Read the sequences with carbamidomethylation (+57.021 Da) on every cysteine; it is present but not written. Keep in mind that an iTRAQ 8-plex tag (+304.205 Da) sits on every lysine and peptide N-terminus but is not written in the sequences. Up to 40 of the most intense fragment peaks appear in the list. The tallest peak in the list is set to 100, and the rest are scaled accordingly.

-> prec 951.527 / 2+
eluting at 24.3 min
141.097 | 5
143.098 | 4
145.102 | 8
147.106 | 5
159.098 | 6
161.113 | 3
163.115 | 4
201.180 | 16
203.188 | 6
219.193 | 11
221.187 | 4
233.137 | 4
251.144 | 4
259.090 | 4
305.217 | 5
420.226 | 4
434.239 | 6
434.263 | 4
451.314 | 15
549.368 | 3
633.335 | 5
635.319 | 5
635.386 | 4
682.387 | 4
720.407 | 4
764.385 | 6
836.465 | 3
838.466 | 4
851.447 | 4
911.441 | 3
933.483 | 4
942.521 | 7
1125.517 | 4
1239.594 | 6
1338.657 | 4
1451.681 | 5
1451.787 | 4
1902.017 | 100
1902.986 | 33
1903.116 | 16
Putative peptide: ESNEFVDNVLK
Confidence: secure
Formula: C70[13C]14H136N20[15N]2O27 | Cleavages seen: 8 of 10 | Neutral mass: 1901.039 Da | Residues whose order the peaks leave open: S2-N3, V6-D7
Peak annotations: y1 = 451.31, b1 = 434.26, b3 = 635.32, b4 = 764.39, b5 = 911.44, b7 = 1125.52, b8 = 1239.59, b9 = 1338.66, y9-H2O++ = 682.39, y10-NH3 = 1451.79, prec-H2O++ = 942.52

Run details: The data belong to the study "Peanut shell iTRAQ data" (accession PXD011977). The sample was obtained from Arachis hypogaea. Sample details: run type: fraction series; material: shell; extract: high-pH reversed-phase peptide fraction; itraq channels: mixed treatment conditions. Enzymatic digestion was performed using trypsin. Measured on TripleTOF 5600.